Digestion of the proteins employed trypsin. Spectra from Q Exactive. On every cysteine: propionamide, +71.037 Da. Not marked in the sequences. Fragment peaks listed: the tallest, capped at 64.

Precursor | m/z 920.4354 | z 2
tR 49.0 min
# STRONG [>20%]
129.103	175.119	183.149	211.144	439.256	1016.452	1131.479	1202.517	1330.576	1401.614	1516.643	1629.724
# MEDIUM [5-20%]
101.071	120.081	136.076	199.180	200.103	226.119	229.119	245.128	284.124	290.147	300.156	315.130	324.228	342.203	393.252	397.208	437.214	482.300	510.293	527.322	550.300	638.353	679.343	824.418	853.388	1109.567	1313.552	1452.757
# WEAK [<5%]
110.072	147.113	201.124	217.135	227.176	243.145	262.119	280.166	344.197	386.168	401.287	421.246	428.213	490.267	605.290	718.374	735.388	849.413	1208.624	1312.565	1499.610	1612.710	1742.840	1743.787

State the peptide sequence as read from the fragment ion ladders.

The precursor's neutral mass is 1838.856 Da, given m/z 920.4354 and charge 2+.

y-ion ladder, read starting at the C-terminus, from H2O plus a proton (19.018):
y1 175.119: +156.101 = R
y2 290.147: +115.028 = D
y3 437.214: +147.067 = F
y4 550.300: +113.086 = L/I
y5 679.343: +129.043 = E
y6 853.388: +174.045 = C(+71.04)
y7 1016.452: +163.064 = Y
y8 1131.479: +115.027 = D
y9 1202.517: +71.038 = A
y10 1330.576: +128.059 = Q
y11 1401.614: +71.038 = A
y12 1516.643: +115.029 = D
y13 1629.724: +113.081 = L/I
The whole peptide (MH+) lies 210.14 above the last y ion, matching perhaps L/I + P (order unknown)

b series, read from the N-terminus, starting from a proton (1.007):
b2 211.144: +210.137 = perhaps L/I + P (order unknown)
b3 324.228: +113.084 = L/I
b4 439.256: +115.028 = D
b5 510.293: +71.037 = A
b6 638.353: +128.060 = Q
b 824.418: +186.065 = perhaps W, or A + D, or E + G (order unknown)

So far the sequence reads <210.137>LDAQADYCELFDR, with masses in place of the unread parts. Read L as L or I.

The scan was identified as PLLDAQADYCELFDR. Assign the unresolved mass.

210.137 Da is PL, whose residues add up to 210.137.
Whole peptide: calculated 1838.851 Da, measured 1838.856.

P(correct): 0.99
Matched peaks:
m/z 175.12: y1
m/z 290.15: y2
m/z 437.21: y3
m/z 550.30: y4
m/z 679.34: y5
m/z 853.39: y6
m/z 1016.45: y7
m/z 1131.48: y8
m/z 1202.52: y9
m/z 1330.58: y10
m/z 1401.61: y11
m/z 1516.64: y12
m/z 1629.72: y13
m/z 211.14: b2
m/z 324.23: b3
m/z 439.26: b4
m/z 510.29: b5
m/z 638.35: b6
m/z 824.42: b8
m/z 1312.57: y10-18
m/z 1313.55: y10-17
m/z 1499.61: y12-17
m/z 1612.71: y13-17
m/z 421.25: b4-18
m/z 183.15: a2
m/z 482.30: a5
m/z 199.18: int LL-28
m/z 200.10: int AQ
m/z 201.12: int LD-28
m/z 227.18: int LL
m/z 229.12: int LD
m/z 300.16: int LDA
m/z 315.13: int DAQ
m/z 342.20: int LLD
m/z 386.17: int DAQA
m/z 428.21: int LDAQ
m/z 101.07: imm. Q
m/z 120.08: imm. F
m/z 136.08: imm. Y